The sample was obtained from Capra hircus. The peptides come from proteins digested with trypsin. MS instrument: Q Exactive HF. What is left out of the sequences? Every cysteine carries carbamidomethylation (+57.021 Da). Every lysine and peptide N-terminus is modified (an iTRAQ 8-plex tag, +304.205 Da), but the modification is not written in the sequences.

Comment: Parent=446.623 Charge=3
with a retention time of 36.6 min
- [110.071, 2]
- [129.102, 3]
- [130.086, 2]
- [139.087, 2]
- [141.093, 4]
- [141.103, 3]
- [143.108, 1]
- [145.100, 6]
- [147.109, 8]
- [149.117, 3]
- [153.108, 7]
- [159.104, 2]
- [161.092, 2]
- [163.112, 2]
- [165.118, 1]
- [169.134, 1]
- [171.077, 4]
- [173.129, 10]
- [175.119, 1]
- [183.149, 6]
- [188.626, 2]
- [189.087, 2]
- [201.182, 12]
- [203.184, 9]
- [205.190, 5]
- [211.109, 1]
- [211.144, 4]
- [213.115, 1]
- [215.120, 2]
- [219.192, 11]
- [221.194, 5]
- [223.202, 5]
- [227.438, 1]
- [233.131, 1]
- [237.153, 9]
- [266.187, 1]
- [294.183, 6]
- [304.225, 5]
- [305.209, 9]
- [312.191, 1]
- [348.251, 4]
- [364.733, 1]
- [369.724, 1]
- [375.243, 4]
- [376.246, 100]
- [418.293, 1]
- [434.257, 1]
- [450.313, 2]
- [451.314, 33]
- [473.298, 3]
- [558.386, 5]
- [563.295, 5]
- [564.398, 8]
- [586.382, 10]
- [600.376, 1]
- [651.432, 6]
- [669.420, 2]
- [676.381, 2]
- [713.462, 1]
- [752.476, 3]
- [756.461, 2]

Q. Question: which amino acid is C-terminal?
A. K (lysine).

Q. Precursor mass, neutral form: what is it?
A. 1336.847 Da, which is the difference m/z − 1.00728 multiplied by 3.

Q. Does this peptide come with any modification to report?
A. No modification to report.

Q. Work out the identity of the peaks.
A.
y1: 451.31
y2: 564.40
y3: 651.43
y4: 752.48
b1: 376.25
b2: 473.30
b3: 586.38
b4-H2O: 669.42
a1: 348.25
a3: 558.39
internal TS-CO: 161.09
internal TS-H2O: 171.08
internal PL-CO: 183.15
internal TS: 189.09
internal PL: 211.14
internal PLT: 312.19
tag ion: 305.21

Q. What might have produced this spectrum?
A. APLTSLK
Confidence: confident, 99%